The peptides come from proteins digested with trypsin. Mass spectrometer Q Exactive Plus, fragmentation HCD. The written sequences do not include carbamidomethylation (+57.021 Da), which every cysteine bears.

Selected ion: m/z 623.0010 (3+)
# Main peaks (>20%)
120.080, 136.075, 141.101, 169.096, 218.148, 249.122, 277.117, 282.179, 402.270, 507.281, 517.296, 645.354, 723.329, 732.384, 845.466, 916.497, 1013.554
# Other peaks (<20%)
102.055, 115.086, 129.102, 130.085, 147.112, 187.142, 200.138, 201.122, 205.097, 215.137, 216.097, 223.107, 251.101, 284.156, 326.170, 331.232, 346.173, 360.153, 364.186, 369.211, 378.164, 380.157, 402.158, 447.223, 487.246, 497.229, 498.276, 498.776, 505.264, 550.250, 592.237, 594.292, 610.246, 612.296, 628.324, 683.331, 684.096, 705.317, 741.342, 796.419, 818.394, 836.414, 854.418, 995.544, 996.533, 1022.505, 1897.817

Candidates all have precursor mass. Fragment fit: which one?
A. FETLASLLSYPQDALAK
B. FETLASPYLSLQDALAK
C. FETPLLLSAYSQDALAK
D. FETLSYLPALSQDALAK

Answer: D
The counts of b and y ions that match are 8 for A, 10 for B, 9 for C and 16 for D.

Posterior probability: 99%
Fragment matches: 147.112: y1; 218.148: y2; 331.232: y3; 402.270: y4; 517.296: y5; 645.354: y6; 732.384: y7; 845.466: y8; 916.497: y9; 1013.554: y10; 507.281: y10++; 277.117: b2; 378.164: b3; 741.342: b6; 854.418: b7; 1022.505: b9; 129.102: y1-H2O; 130.085: y1-NH3; 200.138: y2-H2O; 201.122: y2-NH3; 628.324: y6-NH3; 995.544: y10-H2O; 996.533: y10-NH3; 498.276: y10-H2O++; 360.153: b3-H2O; 723.329: b6-H2O; 836.414: b7-H2O; 249.122: a2; 141.101: int. PA-CO; 169.096: int. PA; 187.142: int. TL-CO; 215.137: int. TL; 216.097: int. SQ; 223.107: int. SY-CO; 251.101: int. SY; 282.179: int. LPA; 346.173: int. LSY-H2O; 364.186: int. LSY; 369.211: int. PALS; 402.158: int. SQDA; 612.296: int. PALSQD; 102.055: immonium E; 120.080: immonium F; 136.075: immonium Y